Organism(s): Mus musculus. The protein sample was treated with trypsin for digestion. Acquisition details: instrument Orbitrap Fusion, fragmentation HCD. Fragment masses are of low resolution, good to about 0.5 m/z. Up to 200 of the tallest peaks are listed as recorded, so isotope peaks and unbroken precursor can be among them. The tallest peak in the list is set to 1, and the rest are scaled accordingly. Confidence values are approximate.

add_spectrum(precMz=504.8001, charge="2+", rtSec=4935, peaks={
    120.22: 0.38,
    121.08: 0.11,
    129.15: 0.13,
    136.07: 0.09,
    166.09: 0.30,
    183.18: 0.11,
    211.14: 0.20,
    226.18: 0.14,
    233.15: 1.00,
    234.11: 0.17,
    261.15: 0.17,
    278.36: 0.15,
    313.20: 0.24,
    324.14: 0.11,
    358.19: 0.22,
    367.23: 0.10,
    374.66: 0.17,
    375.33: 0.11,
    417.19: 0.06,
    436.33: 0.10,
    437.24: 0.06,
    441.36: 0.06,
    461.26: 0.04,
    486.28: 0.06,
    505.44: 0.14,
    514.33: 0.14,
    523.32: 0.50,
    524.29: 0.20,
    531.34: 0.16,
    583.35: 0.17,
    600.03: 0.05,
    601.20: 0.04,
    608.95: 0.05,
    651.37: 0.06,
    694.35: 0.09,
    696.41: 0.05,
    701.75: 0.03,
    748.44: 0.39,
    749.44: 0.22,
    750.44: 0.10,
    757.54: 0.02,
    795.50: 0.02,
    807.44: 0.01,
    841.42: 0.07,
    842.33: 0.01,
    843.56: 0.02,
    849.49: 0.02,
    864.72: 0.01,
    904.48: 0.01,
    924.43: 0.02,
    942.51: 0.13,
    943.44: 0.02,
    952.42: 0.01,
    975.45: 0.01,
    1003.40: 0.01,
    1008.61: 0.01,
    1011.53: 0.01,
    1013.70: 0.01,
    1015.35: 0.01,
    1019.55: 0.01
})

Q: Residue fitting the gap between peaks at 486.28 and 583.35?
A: The distance between the peaks is 97.07, which fits the residue mass of proline (P), 97.05.

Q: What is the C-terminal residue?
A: Phenylalanine [F].

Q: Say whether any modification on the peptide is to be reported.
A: Modifications to report: none.

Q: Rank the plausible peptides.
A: FLPKPLFF
Estimated probability: 99%

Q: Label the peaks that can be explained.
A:
166.09	y1
233.15	a2
261.15	b2
313.20	y2
358.19	b3
374.66	y6^2
486.28	b4
523.32	y4
524.29	y4 isotope
583.35	b5
651.37	y5
696.41	b6
748.44	y6
749.44	y6 isotope